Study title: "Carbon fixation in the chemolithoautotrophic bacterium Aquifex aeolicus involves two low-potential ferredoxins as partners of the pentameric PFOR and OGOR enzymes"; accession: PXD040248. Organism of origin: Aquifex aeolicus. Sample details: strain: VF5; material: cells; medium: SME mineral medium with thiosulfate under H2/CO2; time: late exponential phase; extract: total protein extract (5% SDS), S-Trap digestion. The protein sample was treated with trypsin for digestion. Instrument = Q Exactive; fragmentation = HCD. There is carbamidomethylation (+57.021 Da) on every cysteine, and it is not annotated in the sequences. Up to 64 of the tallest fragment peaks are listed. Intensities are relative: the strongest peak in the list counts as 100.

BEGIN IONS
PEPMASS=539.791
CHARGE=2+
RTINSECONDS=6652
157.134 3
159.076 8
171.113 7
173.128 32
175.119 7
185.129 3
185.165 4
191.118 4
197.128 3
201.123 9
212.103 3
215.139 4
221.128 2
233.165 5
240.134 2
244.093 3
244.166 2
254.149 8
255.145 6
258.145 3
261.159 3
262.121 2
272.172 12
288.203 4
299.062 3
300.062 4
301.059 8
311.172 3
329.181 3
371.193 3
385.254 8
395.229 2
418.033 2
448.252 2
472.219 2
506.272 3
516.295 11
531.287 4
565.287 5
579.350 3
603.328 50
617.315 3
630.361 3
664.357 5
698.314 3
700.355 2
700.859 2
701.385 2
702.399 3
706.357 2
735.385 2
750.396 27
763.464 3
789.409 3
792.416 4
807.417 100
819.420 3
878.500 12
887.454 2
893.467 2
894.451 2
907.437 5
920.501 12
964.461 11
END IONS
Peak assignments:
m/z 175.119: y1 +R
m/z 272.172: y2 +P
m/z 385.254: y3 +L
m/z 516.295: y4 +M
m/z 603.328: y5 +S
m/z 750.396: y6 +F
m/z 920.501: y8 +IG
m/z 159.076: b2 +AS
m/z 329.181: b4 +IG
m/z 255.145: y2-NH3
m/z 254.149: b3-H2O
m/z 311.172: b4-H2O
m/z 244.166: a3
m/z 171.113: int IG
m/z 173.128: int SI-CO
m/z 201.123: int SI
m/z 240.134: int SIG-H2O
m/z 258.145: int SIG
Peptide call: ASIGFSMLPR [confident]
Modifications: none | Formula: C48H79N13O13S | Calculated mass: 1077.5641 Da | Cleavages seen: 7 of 9 | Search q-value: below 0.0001 | From protein: Na(+)/H(+) antiporter (napA2, O67072) | Protein positions: 352-361 | Taxon: Aquifex aeolicus | Observed mass: 1077.567 Da